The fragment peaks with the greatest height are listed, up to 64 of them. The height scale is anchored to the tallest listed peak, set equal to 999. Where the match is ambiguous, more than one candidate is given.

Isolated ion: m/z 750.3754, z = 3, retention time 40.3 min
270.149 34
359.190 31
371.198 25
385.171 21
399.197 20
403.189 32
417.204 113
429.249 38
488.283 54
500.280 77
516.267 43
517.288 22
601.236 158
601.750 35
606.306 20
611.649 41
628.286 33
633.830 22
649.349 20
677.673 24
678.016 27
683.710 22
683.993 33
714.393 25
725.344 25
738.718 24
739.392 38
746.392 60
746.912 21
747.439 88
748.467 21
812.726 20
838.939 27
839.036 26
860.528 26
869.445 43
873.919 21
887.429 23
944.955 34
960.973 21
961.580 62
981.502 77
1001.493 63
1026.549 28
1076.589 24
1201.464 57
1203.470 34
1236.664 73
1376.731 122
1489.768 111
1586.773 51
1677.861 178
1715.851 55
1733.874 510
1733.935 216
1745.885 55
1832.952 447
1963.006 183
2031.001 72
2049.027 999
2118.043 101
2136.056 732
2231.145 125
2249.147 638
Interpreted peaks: 270.149 -> b3-H2O; 359.190 -> y3-H2O; 399.197 -> b4-H2O; 403.189 -> internal-SSEV; 417.204 -> b4; 488.283 -> a5; 500.280 -> internal-KELE; 516.267 -> b5; 747.439 -> y6; 838.939 -> y13^2; 860.528 -> y7; 961.580 -> y8; 981.502 -> y16^2; 1001.493 -> b17^2; 1076.589 -> y9; 1376.731 -> y11; 1715.851 -> y14-H2O; 1733.874 -> y14; 1832.952 -> y15; 2031.001 -> y17-H2O; 2049.027 -> y17; 2118.043 -> y18-H2O; 2136.056 -> y18; 2249.147 -> precursor
Peptide call: LSSEVGWNHYDTIKELETK
Confidence: high
Molecular formula: C100H153N25O34; Error: +1.4 ppm; Precursor neutral mass: 2248.104 Da

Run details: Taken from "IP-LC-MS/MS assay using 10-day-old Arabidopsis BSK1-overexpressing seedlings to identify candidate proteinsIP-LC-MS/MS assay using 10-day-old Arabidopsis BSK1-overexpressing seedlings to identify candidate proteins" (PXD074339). Organism of origin: Arabidopsis thaliana. Sample details: material: seedlings; time: 10 days; extract: anti-GFP immunoprecipitation. Proteins were cut into peptides with trypsin. Mass spectrometer: timsTOF Pro. Fragmentation method: CID.